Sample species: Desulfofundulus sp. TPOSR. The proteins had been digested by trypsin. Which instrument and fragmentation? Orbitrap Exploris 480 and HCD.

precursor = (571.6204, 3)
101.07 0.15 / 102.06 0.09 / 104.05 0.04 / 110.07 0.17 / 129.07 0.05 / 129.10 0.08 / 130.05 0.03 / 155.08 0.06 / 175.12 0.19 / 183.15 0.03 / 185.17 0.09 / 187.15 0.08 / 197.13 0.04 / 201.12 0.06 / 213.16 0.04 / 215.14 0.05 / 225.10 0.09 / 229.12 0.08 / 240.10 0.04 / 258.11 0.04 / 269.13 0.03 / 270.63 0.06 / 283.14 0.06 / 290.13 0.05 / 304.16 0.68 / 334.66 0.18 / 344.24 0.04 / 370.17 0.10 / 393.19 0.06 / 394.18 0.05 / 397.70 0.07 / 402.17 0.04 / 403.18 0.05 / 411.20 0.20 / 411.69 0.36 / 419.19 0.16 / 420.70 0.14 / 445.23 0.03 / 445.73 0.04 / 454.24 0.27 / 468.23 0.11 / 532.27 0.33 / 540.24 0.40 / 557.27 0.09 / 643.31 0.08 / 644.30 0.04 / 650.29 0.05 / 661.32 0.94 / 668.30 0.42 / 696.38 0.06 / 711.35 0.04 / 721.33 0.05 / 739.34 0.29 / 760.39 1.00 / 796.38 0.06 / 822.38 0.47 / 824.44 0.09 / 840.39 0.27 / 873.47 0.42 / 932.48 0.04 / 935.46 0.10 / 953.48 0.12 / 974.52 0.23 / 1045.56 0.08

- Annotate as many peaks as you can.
  175.12 is y1 | 304.16 is y2 | 419.19 is y3 | 532.27 is y4 | 661.32 is y5 | 760.39 is y6 | 873.47 is y7 | 974.52 is y8 | 1045.56 is y9 | 225.10 is b2 | 411.20 is b4 | 540.24 is b5 | 270.63 is b5²⁺ | 668.30 is b6 | 334.66 is b6²⁺ | 739.34 is b7 | 370.17 is b7²⁺ | 840.39 is b8 | 420.70 is b8²⁺ | 953.48 is b9 | 402.17 is y3-NH3 | 643.31 is y5-H2O | 393.19 is b4-H2O | 650.29 is b6-H2O | 721.33 is b7-H2O | 822.38 is b8-H2O | 411.69 is b8-H2O²⁺ | 935.46 is b9-H2O | 468.23 is b9-H2O²⁺ | 711.35 is a7 | 185.17 is int. LV-CO | 187.15 is int. TL-CO | 197.13 is int. TL-H2O | 201.12 is int. VE-CO | 213.16 is int. LV | 215.14 is int. TL | 229.12 is int. VE | 240.10 is int. EQ-H2O | 258.11 is int. EQ | 403.18 is int. SSVE | 101.07 is Imm-Q | 102.06 is Imm-E | 110.07 is Imm-H

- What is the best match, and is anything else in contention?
  HSSVEQATLVEIDER, probability 0.99

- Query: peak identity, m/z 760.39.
  m/z 760.39, ion y6, the last 6 residues (VEIDER), charge 1+.

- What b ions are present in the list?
  b2, b4, b5, b6, b7, b8 and b9.

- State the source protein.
  Polyamine aminopropyltransferase (speE, A0A1M6L4E5, Desulfofundulus thermosubterraneus), residues 96 to 110.